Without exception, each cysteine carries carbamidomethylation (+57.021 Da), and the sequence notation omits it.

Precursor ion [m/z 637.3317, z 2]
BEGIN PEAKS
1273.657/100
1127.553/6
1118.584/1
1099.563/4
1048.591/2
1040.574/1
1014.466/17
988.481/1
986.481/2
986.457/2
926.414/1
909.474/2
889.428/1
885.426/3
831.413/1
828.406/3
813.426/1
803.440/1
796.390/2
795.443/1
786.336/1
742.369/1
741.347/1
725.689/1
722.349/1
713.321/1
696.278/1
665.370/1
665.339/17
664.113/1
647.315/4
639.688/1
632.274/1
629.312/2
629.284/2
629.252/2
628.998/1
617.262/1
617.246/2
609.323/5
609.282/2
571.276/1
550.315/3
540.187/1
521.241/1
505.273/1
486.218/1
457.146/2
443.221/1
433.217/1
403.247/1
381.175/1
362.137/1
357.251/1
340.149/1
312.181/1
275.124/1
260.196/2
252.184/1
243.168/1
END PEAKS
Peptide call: RVFFDYGELK
Estimated confidence: 0.99
Not ruled out: none
Theoretical neutral mass: 1272.6503 Da; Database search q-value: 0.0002; Protein: Ribosomal RNA small subunit methyltransferase H (rsmH, A5FIX6); Residues: 148-157; Neutral mass: 1272.649 Da
Fragment matches:
precursor: 1273.657
b8: 1014.466
b5: 665.339
b9: 1127.553
y5: 609.323
y9-18: 1099.563
b6: 828.406
b7: 885.426
b4: 550.315
y2: 260.196
y2-17: 243.168
b3: 403.247
b7^2: 443.221

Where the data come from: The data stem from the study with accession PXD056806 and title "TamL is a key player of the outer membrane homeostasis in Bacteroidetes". The sample comes from Flavobacterium johnsoniae. Sample conditions: medium: CYE medium. The peptides result from digestion with trypsin. Spectra from timsTOF Pro.